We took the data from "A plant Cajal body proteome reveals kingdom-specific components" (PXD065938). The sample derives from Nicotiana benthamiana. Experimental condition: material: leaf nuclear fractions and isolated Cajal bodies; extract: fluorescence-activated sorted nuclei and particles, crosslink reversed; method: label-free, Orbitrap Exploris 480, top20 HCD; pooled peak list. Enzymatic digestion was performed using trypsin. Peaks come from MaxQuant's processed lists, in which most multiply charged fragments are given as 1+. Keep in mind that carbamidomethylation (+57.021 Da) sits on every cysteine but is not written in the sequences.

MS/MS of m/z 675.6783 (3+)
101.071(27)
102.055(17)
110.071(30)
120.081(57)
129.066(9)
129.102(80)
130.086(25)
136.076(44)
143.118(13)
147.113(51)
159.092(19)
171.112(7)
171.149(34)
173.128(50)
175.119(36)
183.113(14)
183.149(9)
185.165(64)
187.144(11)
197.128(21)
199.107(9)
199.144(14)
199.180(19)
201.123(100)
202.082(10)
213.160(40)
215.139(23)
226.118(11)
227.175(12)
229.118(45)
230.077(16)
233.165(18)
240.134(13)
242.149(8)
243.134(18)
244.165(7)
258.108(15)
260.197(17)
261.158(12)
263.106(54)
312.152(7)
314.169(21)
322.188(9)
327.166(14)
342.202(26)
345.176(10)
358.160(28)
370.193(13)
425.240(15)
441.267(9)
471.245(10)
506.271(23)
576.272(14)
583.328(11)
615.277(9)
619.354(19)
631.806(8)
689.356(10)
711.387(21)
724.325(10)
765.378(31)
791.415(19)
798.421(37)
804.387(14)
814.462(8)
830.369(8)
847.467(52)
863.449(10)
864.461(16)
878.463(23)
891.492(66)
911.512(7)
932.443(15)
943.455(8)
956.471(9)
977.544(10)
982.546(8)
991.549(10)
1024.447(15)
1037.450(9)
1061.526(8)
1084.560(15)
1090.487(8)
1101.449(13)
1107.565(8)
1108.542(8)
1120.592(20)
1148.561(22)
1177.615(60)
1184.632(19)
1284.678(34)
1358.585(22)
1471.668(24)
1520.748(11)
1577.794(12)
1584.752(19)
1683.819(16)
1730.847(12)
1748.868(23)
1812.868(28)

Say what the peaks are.
175.119 y_1
322.188 y_2
226.118 y_3++
724.325 y_6
1101.449 y_9
615.277 y_10++
1358.585 y_11
1471.668 y_12
1584.752 y_13
1683.819 y_14
1812.868 y_15
956.471 y_16++
213.160 b_2
342.202 b_3
441.267 b_4
1037.450 y_9-CH4SO
1520.748 y_13-CH4SO
1748.868 y_15-CH4SO
1284.678 b_11-NH3
185.165 a_2
102.055 imm E
120.081 imm F

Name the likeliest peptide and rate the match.
IVEVLLEKETM[+15.9949]TGDEFR
Confidence: 0.99

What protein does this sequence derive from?
ATP-dependent zinc metalloprotease FTSH, chloroplastic (LOC104219263, A0A1U7W0P9, Nicotiana sylvestris), residues 652 to 668; number of other genes with the same peptide: 2.

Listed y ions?
y1, y2, y3, y6, y9, y10, y11, y12, y13, y14, y15 and y16.

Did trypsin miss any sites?
1 missed, following K8.